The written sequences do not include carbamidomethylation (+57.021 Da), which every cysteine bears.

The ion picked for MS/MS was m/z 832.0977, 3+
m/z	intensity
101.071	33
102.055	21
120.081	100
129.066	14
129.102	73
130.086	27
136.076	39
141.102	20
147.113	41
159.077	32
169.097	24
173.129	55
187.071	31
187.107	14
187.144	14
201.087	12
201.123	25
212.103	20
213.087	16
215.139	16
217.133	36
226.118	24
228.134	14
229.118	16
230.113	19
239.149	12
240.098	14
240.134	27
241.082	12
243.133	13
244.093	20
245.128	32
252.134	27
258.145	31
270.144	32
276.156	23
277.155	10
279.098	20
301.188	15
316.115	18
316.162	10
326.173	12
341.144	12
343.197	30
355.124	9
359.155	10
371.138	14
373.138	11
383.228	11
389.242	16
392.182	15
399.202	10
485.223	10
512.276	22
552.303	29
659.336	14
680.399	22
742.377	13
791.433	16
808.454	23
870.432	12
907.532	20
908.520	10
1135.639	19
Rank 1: FPATLETQEQDVDLVQKYLEK (0.99)
Modified residues: none; Chemical formula: C112H176N26O38; Calculated monoisotopic mass: 2493.2639 Da; Error: +3.0 ppm; Intensity explained: 55%; Bonds covered: 11 of 20; Taxon: Homo sapiens; Observed mass: 2493.271 Da
Labelled peaks: immonium F = 120.081, y1-H2O = 129.102, y1 = 147.113, immonium Y = 136.076, a2 = 217.133, immonium Q = 101.071, internal-PAT = 270.144, b2 = 245.128, y2-H2O = 258.145, y4 = 552.303, internal-PAT-H2O = 252.134, y1-NH3 = 130.086, y6 = 808.454, y2 = 276.156, y5 = 680.399, immonium E = 102.055, y7 = 907.532, y9 = 1135.639, y3 = 389.242, y6-NH3 = 791.433, b6 = 659.336, b7-H2O = 742.377, b8-H2O = 870.432, internal-ETQ-H2O = 341.144, internal-EQD = 373.138, internal-PATL = 383.228, internal-ETQ = 359.155, b4-H2O = 399.202, b3 = 316.162, internal-EQD-H2O = 355.124

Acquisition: The origin of the sample is Homo sapiens. MS/MS fragmentation: HCD.